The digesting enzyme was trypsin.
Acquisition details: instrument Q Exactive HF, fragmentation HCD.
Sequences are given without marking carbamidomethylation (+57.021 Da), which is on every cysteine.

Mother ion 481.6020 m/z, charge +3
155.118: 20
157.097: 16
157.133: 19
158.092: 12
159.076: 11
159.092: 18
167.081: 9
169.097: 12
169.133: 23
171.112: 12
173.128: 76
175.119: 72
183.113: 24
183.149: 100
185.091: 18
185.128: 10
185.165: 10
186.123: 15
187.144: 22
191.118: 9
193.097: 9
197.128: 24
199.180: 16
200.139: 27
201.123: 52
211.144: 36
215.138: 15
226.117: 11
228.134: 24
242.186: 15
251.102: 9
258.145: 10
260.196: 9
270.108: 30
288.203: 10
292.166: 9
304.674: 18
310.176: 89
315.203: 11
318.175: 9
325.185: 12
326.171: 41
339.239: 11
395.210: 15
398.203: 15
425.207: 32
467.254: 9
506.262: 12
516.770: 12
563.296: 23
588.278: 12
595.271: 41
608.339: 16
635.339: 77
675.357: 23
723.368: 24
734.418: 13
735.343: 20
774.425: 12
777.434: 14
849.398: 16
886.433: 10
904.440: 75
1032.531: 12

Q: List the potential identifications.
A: LSPIKPGDPIDYK
Conf.: 0.99

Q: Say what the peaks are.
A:
173.128 a2
183.113 b2-H2O
201.123 b2
270.108 internal PGD
292.166 y2-H2O
310.176 y2
318.175 y5^2
326.171 internal DPI
339.239 internal PIK
398.203 internal KPGD
425.207 y3
516.770 y9^2
595.271 internal PGDPID
608.339 internal PIKPGD
635.339 y5
886.433 y8-H2O
904.440 y8
1032.531 y9